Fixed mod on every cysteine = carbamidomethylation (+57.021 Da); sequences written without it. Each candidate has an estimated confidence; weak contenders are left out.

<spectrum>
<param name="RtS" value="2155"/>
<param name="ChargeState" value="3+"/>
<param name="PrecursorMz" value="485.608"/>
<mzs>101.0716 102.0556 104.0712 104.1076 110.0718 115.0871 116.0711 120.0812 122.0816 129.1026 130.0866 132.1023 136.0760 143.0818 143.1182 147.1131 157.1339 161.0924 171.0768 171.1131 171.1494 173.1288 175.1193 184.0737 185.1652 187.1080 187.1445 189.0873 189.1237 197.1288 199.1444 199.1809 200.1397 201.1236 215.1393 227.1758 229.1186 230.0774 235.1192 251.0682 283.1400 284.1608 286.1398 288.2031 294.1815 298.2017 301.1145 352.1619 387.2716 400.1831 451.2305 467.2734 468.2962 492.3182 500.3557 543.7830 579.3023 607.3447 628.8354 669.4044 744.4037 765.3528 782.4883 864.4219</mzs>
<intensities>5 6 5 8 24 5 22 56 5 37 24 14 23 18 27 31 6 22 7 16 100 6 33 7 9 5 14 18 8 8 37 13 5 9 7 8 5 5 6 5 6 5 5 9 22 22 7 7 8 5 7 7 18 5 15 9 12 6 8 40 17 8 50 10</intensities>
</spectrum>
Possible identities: {"VVVADNIHDVVFK": 0.99}
Formula: C67H107N17O19
Monoisotopic mass: 1453.7929 Da
Matched intensity: 44%
Measured neutral mass: 1453.802 Da
Annotated peaks: 147.1131 y1, 294.1815 y2, 197.1288 y3(2+), 492.3182 y4, 607.3447 y5, 744.4037 y6, 543.7830 y9(2+), 579.3023 y10(2+), 628.8354 y11(2+), 199.1444 b2, 129.1026 y1-H2O, 130.0866 y1-NH3, 171.1494 a2, 286.1398 int(VAD), 301.1145 int(ADN), 352.1619 int(HDV), 400.1831 int(VADN), 451.2305 int(HDVV), 110.0718 immonium H, 120.0812 immonium F

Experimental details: Conditions of this sample: material: painting ground layer (canvas). Digestion protease: trypsin. Peptides were fragmented with HCD and the spectra were recorded on Q Exactive HF.